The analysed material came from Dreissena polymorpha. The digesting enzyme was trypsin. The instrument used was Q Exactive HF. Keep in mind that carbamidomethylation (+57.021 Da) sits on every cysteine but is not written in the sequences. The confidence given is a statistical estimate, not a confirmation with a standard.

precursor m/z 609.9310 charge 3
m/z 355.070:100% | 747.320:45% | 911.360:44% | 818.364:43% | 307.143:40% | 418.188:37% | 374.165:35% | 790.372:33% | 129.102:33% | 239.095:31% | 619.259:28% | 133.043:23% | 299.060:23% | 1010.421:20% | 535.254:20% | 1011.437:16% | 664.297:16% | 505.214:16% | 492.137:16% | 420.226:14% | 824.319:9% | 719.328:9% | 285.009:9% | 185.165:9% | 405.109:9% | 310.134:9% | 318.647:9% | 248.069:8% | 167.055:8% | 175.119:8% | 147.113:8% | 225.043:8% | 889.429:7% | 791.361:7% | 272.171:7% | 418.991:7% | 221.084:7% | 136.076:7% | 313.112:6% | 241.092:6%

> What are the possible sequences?
1) RTCSNQAVSCEDLCK, probability 99%

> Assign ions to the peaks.
| m/z | ion |
|---|---|
| 747.32 | b6 |
| 911.36 | y7 |
| 818.36 | b7 |
| 307.14 | y2 |
| 418.19 | b3 |
| 374.17 | b6++ |
| 129.10 | y1-H2O |
| 619.26 | b5 |
| 133.04 | C(cam) immonium |
| 1010.42 | y8 |
| 535.25 | y4 |
| 664.30 | y5 |
| 505.21 | b4 |
| 492.14 | int(SCED) |
| 420.23 | y3 |
| 824.32 | y6 |
| 719.33 | a6 |
| 405.11 | int(CED) |
| 310.13 | b5++ |
| 248.07 | int(CS) |
| 147.11 | y1 |

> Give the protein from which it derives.
Uncharacterized protein (DPMN_105942, A0A9D4QJ72), residues 259 to 273.